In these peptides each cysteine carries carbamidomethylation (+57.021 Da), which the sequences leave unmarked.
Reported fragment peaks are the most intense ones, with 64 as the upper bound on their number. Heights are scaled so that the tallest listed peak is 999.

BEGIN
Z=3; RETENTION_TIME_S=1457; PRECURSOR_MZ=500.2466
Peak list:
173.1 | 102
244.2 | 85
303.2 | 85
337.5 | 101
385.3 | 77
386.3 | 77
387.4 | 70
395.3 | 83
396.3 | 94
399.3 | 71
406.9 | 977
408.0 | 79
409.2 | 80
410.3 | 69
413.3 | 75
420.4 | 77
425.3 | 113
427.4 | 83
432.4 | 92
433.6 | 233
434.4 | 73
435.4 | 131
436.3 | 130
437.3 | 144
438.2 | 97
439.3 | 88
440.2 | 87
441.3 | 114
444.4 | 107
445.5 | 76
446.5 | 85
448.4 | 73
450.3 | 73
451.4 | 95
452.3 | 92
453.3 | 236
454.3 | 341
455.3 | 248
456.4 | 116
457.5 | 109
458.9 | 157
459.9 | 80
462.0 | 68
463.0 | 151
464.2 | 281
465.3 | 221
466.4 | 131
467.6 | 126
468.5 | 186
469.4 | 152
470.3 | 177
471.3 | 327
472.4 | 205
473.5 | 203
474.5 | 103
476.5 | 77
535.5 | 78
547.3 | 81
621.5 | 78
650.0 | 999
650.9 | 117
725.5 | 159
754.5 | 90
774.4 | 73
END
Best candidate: SLGGDKLGSHDEQR
Certainty: 99%
Also possible: none
Chemical formula: C60H99N21O24
Calculated monoisotopic mass: 1497.7172 Da
Explained intensity: 19%
Cleavages seen: 7 of 13
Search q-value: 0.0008
Peak labels: 303.2 y2; 432.4 y3; 547.3 y4; 471.3 y8++; 535.5 y9++; 621.5 y11++; 650.0 y12++; 173.1 a2

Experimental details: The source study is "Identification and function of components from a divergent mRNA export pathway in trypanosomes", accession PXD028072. The biological source of the sample is Trypanosoma cruzi Dm28c. Affinity-purified proteins were run into 4–12% NuPAGE gel, silver-stained, excised and digested in-gel with trypsin; peptides were analysed by nano LC-MS/MS on C18 with an Orbitrap (data-dependent CID). The sample: strain: Dm28c; genotype: wild type. The proteins had been digested by trypsin. Instrument used: LTQ Orbitrap XL ETD. Fragment tolerance: 0.5 m/z.